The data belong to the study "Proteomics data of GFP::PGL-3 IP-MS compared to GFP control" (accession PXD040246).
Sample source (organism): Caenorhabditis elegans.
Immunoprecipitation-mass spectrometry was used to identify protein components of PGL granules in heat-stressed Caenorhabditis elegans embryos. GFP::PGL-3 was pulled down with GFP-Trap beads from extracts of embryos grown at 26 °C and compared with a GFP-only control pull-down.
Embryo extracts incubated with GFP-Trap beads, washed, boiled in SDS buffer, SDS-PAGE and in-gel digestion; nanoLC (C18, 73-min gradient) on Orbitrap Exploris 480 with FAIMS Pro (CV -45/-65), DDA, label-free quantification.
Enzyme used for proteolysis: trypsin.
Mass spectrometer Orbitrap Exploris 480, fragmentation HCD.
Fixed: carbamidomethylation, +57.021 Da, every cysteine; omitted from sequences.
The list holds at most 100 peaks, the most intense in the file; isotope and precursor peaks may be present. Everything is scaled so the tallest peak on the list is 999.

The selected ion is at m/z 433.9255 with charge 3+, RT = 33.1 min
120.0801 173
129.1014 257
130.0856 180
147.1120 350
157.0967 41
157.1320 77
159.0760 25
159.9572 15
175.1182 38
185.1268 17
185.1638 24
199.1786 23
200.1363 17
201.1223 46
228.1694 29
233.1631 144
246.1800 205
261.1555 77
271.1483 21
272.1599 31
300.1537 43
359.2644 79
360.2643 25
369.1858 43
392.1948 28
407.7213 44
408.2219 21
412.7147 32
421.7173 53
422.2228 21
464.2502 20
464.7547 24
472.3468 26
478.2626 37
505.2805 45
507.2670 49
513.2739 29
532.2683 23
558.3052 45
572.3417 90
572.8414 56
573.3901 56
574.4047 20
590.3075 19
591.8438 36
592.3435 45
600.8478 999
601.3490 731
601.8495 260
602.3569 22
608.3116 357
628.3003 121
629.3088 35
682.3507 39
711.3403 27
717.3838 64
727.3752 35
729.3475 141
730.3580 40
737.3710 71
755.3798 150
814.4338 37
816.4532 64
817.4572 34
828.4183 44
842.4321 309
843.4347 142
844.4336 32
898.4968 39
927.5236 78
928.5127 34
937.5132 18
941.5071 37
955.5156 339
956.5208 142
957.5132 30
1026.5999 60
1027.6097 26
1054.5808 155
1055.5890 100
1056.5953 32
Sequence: VGGRLEDTILVK
Probability correct: 99%
Other contenders: none
PTMs: none
Theoretical neutral mass: 1298.7558 Da
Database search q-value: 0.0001
Organism: Caenorhabditis elegans
Precursor neutral mass: 1298.755 Da
Residues the ladder does not order: G3-D7
Explained peaks: a2 (129.1014) | y1-NH3 (130.0856) | y1 (147.1120) | b2 (157.0967) | y2-H2O (228.1694) | y2 (246.1800) | int(GGR) (271.1483) | y3 (359.2644) | y3 iso1 (360.2643) | y4 (472.3468) | y10(2+) (572.3417) | y10(2+) iso1 (572.8414) | y5 (573.3901) | y11-H2O(2+) (591.8438) | y11-H2O(2+) iso1 (592.3435) | y11(2+) (600.8478) | y11(2+) iso1 (601.3490) | y11(2+) iso2 (601.8495) | y11(2+) iso3 (602.3569) | b7 (727.3752) | b8 (828.4183) | b9 (941.5071) | b10 (1054.5808) | b10 iso1 (1055.5890) | b10 iso2 (1056.5953)